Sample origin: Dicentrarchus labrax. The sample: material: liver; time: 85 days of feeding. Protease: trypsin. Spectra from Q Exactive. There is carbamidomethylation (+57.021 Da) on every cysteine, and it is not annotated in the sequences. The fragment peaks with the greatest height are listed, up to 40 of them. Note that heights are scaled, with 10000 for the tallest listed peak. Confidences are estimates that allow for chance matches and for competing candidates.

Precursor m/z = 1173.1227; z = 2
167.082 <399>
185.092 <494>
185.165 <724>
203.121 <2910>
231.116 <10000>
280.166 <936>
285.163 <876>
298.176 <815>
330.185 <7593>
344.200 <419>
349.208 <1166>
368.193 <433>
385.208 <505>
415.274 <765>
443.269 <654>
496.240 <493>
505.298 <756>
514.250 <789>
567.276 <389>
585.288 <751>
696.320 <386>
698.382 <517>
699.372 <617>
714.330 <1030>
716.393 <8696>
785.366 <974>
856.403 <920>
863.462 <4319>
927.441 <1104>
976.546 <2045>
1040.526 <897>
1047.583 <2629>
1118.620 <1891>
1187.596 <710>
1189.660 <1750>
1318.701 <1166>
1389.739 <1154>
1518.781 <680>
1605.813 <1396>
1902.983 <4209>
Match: VMVIPSLSEAEAAALFPNGVTTK
Confidence: 99%
Modifications: none | Chemical formula: C105H173N25O33S | Monoisotopic mass: 2344.2348 Da | Share of listed intensity explained: 88% | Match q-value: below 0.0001 | Observed mass: 2344.231 Da
Fragment assignments:
- int(PS-H2O), 167.08
- int(PS), 185.09
- a(2), 203.12
- b(2), 231.12
- int(IPS-H2O), 280.17
- int(IPS), 298.18
- b(3), 330.19
- int(MVI), 344.20
- y(3), 349.21
- int(PNGV), 368.19
- int(PSLS), 385.21
- a(4), 415.27
- b(4), 443.27
- y(5), 505.30
- int(PSLSE), 514.25
- int(PSLSEA), 585.29
- y(7)-H2O, 698.38
- y(7)-NH3, 699.37
- y(7), 716.39
- y(8), 863.46
- y(9), 976.55
- y(10), 1047.58
- y(11), 1118.62
- y(12), 1189.66
- y(13), 1318.70
- y(14), 1389.74
- y(15), 1518.78
- y(16), 1605.81
- y(19), 1902.98